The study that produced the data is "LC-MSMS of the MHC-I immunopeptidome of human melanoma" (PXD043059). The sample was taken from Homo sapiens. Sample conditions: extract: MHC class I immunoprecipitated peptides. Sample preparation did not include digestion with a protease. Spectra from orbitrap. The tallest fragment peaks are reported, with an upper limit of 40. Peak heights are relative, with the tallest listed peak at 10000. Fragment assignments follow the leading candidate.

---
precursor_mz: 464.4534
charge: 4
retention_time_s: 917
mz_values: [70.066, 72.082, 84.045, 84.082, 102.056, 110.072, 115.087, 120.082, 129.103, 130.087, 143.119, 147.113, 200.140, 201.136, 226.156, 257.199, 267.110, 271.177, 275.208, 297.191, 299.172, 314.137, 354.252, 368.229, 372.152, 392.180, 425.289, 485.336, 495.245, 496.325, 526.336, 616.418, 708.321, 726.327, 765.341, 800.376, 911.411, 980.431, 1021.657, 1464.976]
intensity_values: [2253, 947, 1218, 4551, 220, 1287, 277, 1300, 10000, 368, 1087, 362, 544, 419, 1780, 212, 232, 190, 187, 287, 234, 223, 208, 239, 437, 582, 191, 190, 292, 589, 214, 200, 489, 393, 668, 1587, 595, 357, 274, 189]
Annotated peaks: y3 +HES at 372.152, b5 at 495.245, b8 +SGS at 726.327, b9^2+ +G at 392.180, b10 +Q at 911.411, b8-H2O at 708.321, b9-H2O at 765.341, b11-H2O at 980.431, immonium E-H2O at 84.045, immonium E at 102.056, immonium H at 110.072, immonium F at 120.082
Likeliest peptide: SGRHGSGSGQSSGFGHHES - 90%
Modified residues: none
Molecular formula: C73H107N29O29
Calculated mass: 1853.7789 Da
Precursor error: +3.0 ppm
Intensity explained: 22%
Bonds covered: 5 of 18
Protein match: Hornerin (HRNR, Q86YZ3)